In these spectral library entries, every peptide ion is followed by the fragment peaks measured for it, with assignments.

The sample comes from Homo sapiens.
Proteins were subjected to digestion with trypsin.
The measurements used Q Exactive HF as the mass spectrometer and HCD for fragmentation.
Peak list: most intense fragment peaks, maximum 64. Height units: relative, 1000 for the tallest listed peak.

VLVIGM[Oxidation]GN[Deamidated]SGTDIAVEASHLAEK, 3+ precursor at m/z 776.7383
[173.130,106]  [175.118,237]
[185.165,592][a2]  [199.181,191]
[201.125,145]  [213.161,1000][b2]
[246.124,109]  [274.119,281]
[312.230,427][b3]  [347.196,115][y3]
[385.183,171]  [484.255,179]
[583.320,216]  [597.319,169]
[631.313,107]  [684.367,199][y6]
[713.398,110]  [729.340,100]
[745.443,184]  [755.411,255][y7]
[756.403,153]  [759.395,143]
[768.381,195]  [769.401,190]
[771.398,101]  [778.414,595]
[823.426,110]  [850.395,179][y17²⁺]
[884.453,410][y8]  [890.461,154]
[892.438,120]  [913.516,147]
[920.455,152]  [920.937,98]
[924.441,105]  [931.538,179]
[932.519,154]  [933.501,118]
[934.481,120]  [938.476,105]
[939.483,291]  [948.447,103]
[949.429,138]  [952.452,356][y19²⁺]
[977.493,326]  [978.481,181]
[979.496,110]  [983.517,311][y9]
[985.502,115]  [995.512,113]
[1003.494,373]  [1004.533,211]
[1004.979,99]  [1005.482,405]
[1008.990,119][y20²⁺]  [1009.447,147]
[1054.557,461][y10]  [1062.499,108]
[1109.547,115]  [1161.543,139][b12]
[1167.633,135][y11]  [1192.587,112]
[1210.588,112]  [1282.679,105][y12]
Probability: 0.90

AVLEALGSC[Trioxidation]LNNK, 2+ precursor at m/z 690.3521
[101.072,53]  [120.082,91]
[129.103,193][y1-H2O]  [130.088,58][y1-NH3]
[136.077,105]  [143.119,278][a2]
[147.114,97][y1]  [171.114,396][b2]
[175.120,70]  [185.165,43][internal-VL-CO]
[186.088,82]  [201.090,38][internal-EA]
[213.161,49][internal-VL]  [215.141,81][internal-LE-CO]
[226.121,44]  [239.175,80]
[242.150,70][internal-ALG]  [243.136,248][internal-LE]
[244.132,37][y2-NH3]  [246.157,38]
[261.158,217][y2]  [263.141,342]
[284.200,173][b3]  [285.154,103]
[301.522,37]  [314.173,240][internal-LEA]
[323.138,53]  [341.150,60]
[355.238,39]  [358.174,210][y3-NH3]
[359.182,46]  [371.198,59][internal-EALG]
[375.201,1000][y3]  [385.213,83]
[409.139,72][internal-LGSC[Trioxidation]]  [413.247,104][b4]
[439.257,44]  [456.281,59]
[471.258,48][y4-NH3]  [472.226,35]
[473.216,42]  [481.298,36]
[484.276,147][b5]  [488.282,191][y4]
[489.271,46]  [494.226,48]
[498.300,48]  [522.225,75]
[552.337,40]  [597.359,45][b6]
[604.274,38]  [605.269,36]
[639.277,47][y5]  [717.346,37]
[723.398,36][b8-H2O]  [733.327,50]
[741.424,34][b8]  [766.313,63][y7-NH3]
[783.342,71][y7]  [830.427,38]
[879.405,42][y8-NH3]  [896.424,81][y8]
[943.452,49]  [967.468,41][y9]
Probability: 0.90